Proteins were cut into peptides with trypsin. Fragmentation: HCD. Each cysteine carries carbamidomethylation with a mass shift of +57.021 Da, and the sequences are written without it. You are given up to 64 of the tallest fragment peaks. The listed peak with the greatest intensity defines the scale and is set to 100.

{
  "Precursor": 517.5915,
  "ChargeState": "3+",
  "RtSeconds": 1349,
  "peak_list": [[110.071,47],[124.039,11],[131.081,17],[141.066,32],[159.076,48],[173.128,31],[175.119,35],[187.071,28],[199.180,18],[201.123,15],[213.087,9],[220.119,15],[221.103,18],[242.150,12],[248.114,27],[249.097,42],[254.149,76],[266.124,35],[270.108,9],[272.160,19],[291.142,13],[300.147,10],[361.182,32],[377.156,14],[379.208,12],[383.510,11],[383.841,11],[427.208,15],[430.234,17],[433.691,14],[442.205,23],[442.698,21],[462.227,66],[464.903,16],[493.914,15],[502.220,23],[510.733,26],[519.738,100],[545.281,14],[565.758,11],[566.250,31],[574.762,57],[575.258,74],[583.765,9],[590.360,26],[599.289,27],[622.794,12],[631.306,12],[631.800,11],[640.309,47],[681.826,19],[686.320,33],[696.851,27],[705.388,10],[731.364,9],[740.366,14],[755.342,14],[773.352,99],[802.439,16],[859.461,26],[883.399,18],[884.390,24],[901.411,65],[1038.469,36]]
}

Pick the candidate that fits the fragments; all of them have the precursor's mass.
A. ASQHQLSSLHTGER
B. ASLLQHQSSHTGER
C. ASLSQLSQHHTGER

B, peptide ASLLQHQSSHTGER. The b and y ions that match come to 9 for A, 16 for B and 11 for C.

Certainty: very high
Marked peaks:
imm. H 110.071
a2 131.081
b2-H2O 141.066
b2 159.076
int. SL-CO 173.128
y1 175.119
int. SL 201.123
int. LQ 242.150
b3-H2O 254.149
int. QH 266.124
b3 272.160
y5-H2O(2+) 291.142
y5(2+) 300.147
y3 361.182
int. LQH 379.208
y11(3+) 427.208
y8-H2O(2+) 442.205
y8-NH3(2+) 442.698
y4 462.227
y12(3+) 464.903
y13(3+) 493.914
y9-H2O(2+) 510.733
y9(2+) 519.738
y10-H2O(2+) 574.762
y10-NH3(2+) 575.258
y10(2+) 583.765
y5 599.289
y11-H2O(2+) 631.306
y11-NH3(2+) 631.800
y11(2+) 640.309
y6 686.320
y12(2+) 696.851
y13-H2O(2+) 731.364
y13(2+) 740.366
y7-H2O 755.342
y7 773.352
y8-H2O 883.399
y8-NH3 884.390
y8 901.411
y9 1038.469
Further peaks fit a co-eluting peptide: GESGETEGPDSSLRK [z=3] - b2 187.071, y5 590.360, y6 705.388, y7 802.439, y8 859.461